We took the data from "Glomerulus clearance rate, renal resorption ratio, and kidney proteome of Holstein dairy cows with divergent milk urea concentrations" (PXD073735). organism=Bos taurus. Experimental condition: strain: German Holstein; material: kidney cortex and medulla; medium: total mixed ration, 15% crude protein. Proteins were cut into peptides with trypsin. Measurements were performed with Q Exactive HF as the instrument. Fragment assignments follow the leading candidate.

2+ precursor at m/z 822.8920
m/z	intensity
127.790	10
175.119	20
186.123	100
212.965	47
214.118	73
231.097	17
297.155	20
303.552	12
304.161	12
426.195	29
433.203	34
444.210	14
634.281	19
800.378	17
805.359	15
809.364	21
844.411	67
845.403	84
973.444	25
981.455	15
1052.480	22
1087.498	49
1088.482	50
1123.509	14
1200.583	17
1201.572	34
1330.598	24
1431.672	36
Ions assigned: 175.12 = y1, 186.12 = a2, 214.12 = b2, 231.10 = int(TE), 297.16 = b3-H2O, 304.16 = y2, 426.20 = b4-H2O, 433.20 = y3, 444.21 = b4, 634.28 = y5, 844.41 = y7, 973.44 = y8, 1088.48 = y9, 1201.57 = y10, 1330.60 = y11, 1431.67 = y12
Ranked matches:
* NVTELN[Deamidated]EPLSNEER | 0.80
* NVTELNEPLSN[Deamidated]EER | 0.10
Protein match: 14-3-3 protein gamma (YWHAG, P68252)
Protein positions: 29-42
Protein's organism: Bos taurus
Neutral mass: 1643.769 Da